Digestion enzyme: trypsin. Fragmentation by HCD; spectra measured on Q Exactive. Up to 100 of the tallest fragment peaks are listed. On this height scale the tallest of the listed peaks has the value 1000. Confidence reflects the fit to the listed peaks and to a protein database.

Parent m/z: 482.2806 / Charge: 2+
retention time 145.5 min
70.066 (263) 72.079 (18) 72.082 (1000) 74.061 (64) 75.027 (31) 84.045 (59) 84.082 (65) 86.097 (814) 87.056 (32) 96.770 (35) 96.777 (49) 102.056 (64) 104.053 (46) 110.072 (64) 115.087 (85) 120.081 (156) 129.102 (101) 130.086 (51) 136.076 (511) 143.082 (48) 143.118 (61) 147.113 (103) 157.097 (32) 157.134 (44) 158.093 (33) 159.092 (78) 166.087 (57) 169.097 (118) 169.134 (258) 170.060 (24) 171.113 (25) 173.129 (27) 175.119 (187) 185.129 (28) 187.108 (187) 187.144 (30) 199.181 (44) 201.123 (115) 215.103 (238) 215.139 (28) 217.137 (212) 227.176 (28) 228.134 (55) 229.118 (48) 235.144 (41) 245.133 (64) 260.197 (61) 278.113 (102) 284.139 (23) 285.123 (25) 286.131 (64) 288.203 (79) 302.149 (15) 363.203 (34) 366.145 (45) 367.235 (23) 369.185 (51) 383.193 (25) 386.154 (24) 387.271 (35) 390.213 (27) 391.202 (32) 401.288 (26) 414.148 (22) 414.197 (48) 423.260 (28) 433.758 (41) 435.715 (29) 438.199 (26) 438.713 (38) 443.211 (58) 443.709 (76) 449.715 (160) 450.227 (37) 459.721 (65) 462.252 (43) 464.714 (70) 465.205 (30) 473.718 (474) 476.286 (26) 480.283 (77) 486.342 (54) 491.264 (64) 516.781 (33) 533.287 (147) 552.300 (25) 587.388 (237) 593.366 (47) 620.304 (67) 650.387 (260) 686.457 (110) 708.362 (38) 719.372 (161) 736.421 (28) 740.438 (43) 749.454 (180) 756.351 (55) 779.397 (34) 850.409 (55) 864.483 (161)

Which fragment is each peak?
* 147.113 = y1 +K
* 260.197 = y2 +I
* 423.260 = y3 +Y
* 480.283 = y4 +G
* 593.366 = y5 +L
* 650.387 = y6 +G
* 749.454 = y7 +V
* 864.483 = y8 +D
* 215.103 = b2 +VD
* 129.102 = y1-H2O
* 130.086 = y1-NH3
* 187.108 = a2
* 228.134 = internal GLG
* 72.082 = imm V
* 84.082 = imm K-NH3
* 86.097 = imm L/I
* 136.076 = imm Y

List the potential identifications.
- VDVGLGYIK, 0.99

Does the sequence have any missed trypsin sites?
Missed cleavages: none.